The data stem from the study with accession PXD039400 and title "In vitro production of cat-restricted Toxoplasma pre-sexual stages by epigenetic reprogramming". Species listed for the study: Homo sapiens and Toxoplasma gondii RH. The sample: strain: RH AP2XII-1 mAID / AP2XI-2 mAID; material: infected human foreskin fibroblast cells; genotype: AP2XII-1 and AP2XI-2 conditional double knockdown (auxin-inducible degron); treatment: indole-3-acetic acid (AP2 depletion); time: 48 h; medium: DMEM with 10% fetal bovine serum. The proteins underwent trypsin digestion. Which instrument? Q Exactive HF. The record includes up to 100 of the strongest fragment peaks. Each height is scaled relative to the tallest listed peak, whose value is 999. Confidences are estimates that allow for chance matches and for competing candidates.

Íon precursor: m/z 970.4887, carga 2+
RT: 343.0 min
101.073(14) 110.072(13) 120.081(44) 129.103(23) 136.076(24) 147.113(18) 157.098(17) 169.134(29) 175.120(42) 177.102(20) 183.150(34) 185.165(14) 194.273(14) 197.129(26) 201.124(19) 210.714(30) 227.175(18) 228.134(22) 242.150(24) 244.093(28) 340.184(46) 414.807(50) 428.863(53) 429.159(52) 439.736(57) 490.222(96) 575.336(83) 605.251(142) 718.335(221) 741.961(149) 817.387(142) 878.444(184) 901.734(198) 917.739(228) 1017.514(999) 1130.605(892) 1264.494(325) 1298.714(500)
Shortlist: {"GFQYSNLLSLVIDEADR": "highly likely"}
Calculated monoisotopic mass: 1938.9687 Da; Cleavages seen: 6 of 16; Organism: Toxoplasma gondii; Order not fixed by the main ion series: G1-L7, S9-V11, E14-D16
Peaks accounted for: F immonium at 120.081; Y immonium at 136.076; y1 at 175.120; a2 at 177.102; internal LS at 201.124; internal LL at 227.175; internal NL at 228.134; y4 at 490.222; y5 at 605.251; y6 at 718.335; y9 at 1017.514; y10 at 1130.605